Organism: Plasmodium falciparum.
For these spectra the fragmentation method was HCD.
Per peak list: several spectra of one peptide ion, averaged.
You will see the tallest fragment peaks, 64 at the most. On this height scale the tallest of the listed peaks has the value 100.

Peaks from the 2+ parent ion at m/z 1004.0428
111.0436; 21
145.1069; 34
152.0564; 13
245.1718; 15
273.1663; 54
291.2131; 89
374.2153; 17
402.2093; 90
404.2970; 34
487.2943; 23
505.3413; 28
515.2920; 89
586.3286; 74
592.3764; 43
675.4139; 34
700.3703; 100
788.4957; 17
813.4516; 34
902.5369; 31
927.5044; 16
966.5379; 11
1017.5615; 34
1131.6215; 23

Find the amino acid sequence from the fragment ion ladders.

Converting the precursor at m/z 1004.0428 (2+) to neutral mass gives 2006.071 Da.

For the y series, read from the C-terminus and start from water plus a proton (19.018):
y1 291.2131: +272.1953 = K(+144.10)
y2 404.2970: +113.0839 = L/I
y3 505.3413: +101.0443 = T
y4 592.3764: +87.0351 = S
y(n) 966.5379: +374.1615 = an unresolved gap
From the last y ion up to MH+: 1040.54 = an unresolved gap

b series (read from the N-terminus; start 1.007, a proton):
b1 273.1663: +272.1590 = Q with the terminal +144.10
b2 402.2093: +129.0430 = E
b3 515.2920: +113.0827 = L/I
b4 586.3286: +71.0366 = A
b5 700.3703: +114.0417 = N
b6 813.4516: +113.0813 = L/I
b7 927.5044: +114.0528 = N

Between the cleavages of b 927.5044 and y 966.5379, by the precursor mass: 114.04 = N

Together the steps give [+144.1021]-QELANLNN(374.1615 Da)STLK[+144.1021], with each open stretch written as its mass. Mass does not tell L from I, so L stands for either.

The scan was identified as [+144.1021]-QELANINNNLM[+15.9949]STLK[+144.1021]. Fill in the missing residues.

374.1615 = NLM[+15.9949] (calculated 374.162)
Total: 2006.071 Da calculated, 2006.071 Da from the precursor.

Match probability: 99%
Ions assigned: intact tag (145.11), a1 (245.17), b1 (273.17), y1 (291.21), a2 (374.22), b2 (402.21), y2 (404.30), a3 (487.29), y3 (505.34), b3 (515.29), b4 (586.33), y4 (592.38), y5-CH4SO (675.41), b5 (700.37), y6-CH4SO (788.50), b6 (813.45), y7-CH4SO (902.54), b7 (927.50), y7 (966.54)